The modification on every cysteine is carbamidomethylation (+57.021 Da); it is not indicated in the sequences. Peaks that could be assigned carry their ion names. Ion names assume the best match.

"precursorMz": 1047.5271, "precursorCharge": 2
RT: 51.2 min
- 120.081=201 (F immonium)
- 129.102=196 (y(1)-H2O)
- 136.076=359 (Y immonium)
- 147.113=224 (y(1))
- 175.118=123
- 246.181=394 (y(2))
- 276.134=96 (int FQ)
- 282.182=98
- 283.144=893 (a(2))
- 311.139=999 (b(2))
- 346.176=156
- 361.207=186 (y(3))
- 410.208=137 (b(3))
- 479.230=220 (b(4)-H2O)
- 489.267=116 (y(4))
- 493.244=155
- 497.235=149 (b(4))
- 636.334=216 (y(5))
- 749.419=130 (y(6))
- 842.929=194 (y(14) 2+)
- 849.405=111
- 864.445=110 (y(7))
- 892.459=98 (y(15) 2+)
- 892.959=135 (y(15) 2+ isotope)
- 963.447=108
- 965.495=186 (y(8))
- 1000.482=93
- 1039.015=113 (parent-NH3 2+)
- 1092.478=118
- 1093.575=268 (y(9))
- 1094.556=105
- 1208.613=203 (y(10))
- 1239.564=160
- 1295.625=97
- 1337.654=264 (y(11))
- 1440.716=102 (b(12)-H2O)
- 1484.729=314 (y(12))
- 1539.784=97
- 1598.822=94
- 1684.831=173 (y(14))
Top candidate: YFVSLFEDKTDLFQDVK
Confidence: 99%
Calculated monoisotopic mass: 2093.0357 Da
Error: +1.9 ppm
Matched intensity: 81%
Backbone bonds with an ion: 15 of 16
Residues whose order the peaks leave open: Y1-F2

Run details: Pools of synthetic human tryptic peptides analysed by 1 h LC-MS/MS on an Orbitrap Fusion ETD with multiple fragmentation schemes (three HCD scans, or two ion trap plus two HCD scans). Sample details: run type: standard. How were the ions fragmented? By HCD. Source: synthetic peptides.